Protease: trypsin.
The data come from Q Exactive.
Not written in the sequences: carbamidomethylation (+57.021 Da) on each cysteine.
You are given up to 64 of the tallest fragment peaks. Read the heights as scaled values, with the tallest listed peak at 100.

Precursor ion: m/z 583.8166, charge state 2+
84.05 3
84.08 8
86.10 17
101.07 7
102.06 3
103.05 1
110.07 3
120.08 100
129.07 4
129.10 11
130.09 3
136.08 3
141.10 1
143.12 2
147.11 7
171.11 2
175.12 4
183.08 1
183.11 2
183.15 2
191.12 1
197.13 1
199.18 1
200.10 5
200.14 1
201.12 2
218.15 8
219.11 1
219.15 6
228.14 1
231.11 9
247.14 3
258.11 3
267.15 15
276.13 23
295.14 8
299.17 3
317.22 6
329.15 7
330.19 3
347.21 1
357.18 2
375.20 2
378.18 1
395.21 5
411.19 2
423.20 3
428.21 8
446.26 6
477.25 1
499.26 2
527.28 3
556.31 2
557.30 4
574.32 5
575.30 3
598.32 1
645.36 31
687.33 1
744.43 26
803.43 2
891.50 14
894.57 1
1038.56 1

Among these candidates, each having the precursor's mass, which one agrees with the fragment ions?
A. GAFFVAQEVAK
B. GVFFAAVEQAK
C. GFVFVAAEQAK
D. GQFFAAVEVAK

Select A (GAFFVAQEVAK).

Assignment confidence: 0.99
Matched peaks:
- 84.05: Imm-E-H2O
- 84.08: Imm-K-NH3
- 101.07: a(2)
- 102.06: Imm-E
- 120.08: Imm-F
- 129.07: b(2)
- 129.10: y(1)-H2O
- 130.09: y(1)-NH3
- 143.12: internal-VA-CO
- 147.11: y(1)
- 171.11: internal-VA
- 191.12: internal-AF-CO
- 200.10: internal-AQ
- 200.14: y(2)-H2O
- 201.12: y(2)-NH3
- 218.15: y(2)
- 219.11: internal-AF
- 219.15: internal-FV-CO
- 247.14: internal-FV
- 258.11: internal-QE
- 267.15: internal-FF-CO
- 276.13: b(3)
- 295.14: internal-FF
- 299.17: internal-VAQ
- 317.22: y(3)
- 329.15: internal-AQE
- 357.18: internal-QEV
- 395.21: a(4)
- 423.20: b(4)
- 428.21: internal-VAQE
- 446.26: y(4)
- 556.31: y(5)-H2O
- 557.30: y(5)-NH3
- 574.32: y(5)
- 645.36: y(6)
- 744.43: y(7)
- 891.50: y(8)
- 1038.56: y(9)